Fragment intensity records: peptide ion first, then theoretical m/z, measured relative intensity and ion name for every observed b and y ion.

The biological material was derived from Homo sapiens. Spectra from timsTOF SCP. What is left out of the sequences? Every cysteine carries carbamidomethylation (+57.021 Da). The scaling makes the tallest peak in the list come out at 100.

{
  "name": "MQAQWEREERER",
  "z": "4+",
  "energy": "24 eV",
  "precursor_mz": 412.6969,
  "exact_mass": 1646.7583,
  "data": [[260.106, 43, "b2"], [295.156, 70, "y4^2"], [304.162, 45, "y2"], [437.728, 60, "y6^2"], [460.263, 54, "y3"], [589.305, 29, "y4"], [595.289, 57, "y8^2"], [659.318, 68, "y9^2"], [672.809, 71, "b10^2"], [694.837, 100, "y10^2"], [737.331, 57, "b11^2"]]
}

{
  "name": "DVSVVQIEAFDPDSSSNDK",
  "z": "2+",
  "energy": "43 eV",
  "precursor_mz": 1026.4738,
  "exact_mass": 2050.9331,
  "data": [[500.271, 72, "b5"], [550.247, 100, "y5"], [637.279, 42, "y6"], [741.414, 67, "b7"], [849.358, 61, "y8"], [964.385, 29, "y9"], [1182.491, 66, "y11"], [1203.589, 29, "b11"], [1424.618, 38, "y13"]]
}

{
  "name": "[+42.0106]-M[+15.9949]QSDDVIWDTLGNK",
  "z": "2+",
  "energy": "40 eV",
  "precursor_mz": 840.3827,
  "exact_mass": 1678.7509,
  "data": [[318.112, 85, "b2"], [318.177, 100, "y3"], [405.144, 71, "b3"], [431.261, 42, "y4"], [520.171, 71, "b4"], [532.309, 55, "y5"], [635.198, 34, "b5"], [647.336, 47, "y6"], [734.266, 62, "b6"], [833.415, 44, "y7"], [946.499, 77, "y8"], [1033.430, 49, "b8"], [1275.622, 8, "y11"], [1362.654, 38, "y12"]]
}

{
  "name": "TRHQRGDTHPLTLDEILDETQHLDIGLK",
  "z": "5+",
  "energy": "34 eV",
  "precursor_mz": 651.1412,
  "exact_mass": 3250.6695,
  "data": [[260.197, 43, "y2"], [317.218, 26, "y3"], [398.240, 89, "y7^2"], [426.215, 65, "b7^2"], [430.302, 56, "y4"], [476.739, 68, "b8^2"], [545.268, 94, "b9^2"], [545.329, 66, "y5"], [634.828, 59, "y11^2"], [650.337, 65, "b11^2"], [658.413, 35, "y6"], [679.375, 28, "b5"], [691.370, 100, "y12^2"], [747.912, 89, "y13^2"], [757.403, 62, "b13^2"], [795.472, 53, "y7"], [814.916, 77, "b14^2"], [869.947, 58, "y15^2"], [879.438, 74, "b15^2"], [923.531, 72, "y8"], [926.489, 35, "y16^2"], [935.980, 82, "b16^2"], [1153.621, 40, "y10"]]
}